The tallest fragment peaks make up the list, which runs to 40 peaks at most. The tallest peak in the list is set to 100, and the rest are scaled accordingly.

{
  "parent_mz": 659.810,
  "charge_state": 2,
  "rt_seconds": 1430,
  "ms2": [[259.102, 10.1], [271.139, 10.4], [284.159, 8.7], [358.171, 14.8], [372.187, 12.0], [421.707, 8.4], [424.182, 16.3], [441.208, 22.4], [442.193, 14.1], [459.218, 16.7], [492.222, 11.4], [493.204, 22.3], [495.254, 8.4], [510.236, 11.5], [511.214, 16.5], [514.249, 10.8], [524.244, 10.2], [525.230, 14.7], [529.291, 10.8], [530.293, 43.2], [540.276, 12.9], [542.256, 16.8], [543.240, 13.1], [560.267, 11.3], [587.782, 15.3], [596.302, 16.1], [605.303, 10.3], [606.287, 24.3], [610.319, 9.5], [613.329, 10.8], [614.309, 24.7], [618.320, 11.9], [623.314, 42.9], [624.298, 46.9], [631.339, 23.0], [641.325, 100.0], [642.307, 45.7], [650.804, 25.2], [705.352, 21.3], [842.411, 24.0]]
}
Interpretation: GSFGQHSGLESGR (prob. 0.90)
Mods: none
Matched intensity: 15%
Bonds covered: 5 of 12
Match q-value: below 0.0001
Annotated peaks: 618.320 -> y6, 705.352 -> y7 +S, 842.411 -> y8 +H, 421.707 -> y8 2+, 514.249 -> y10 2+ +GQ, 587.782 -> y11 2+ +F, 650.804 -> precursor-H2O 2+

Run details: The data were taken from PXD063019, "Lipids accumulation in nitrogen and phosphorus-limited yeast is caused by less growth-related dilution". The study covers Yarrowia lipolytica and Rhodotorula toruloides. Conditions of this sample: strain: IFO0880; material: cells; method: label-free data-dependent acquisition, Orbitrap Fusion Lumos. Protease used: trypsin. For these spectra the fragmentation method was HCD.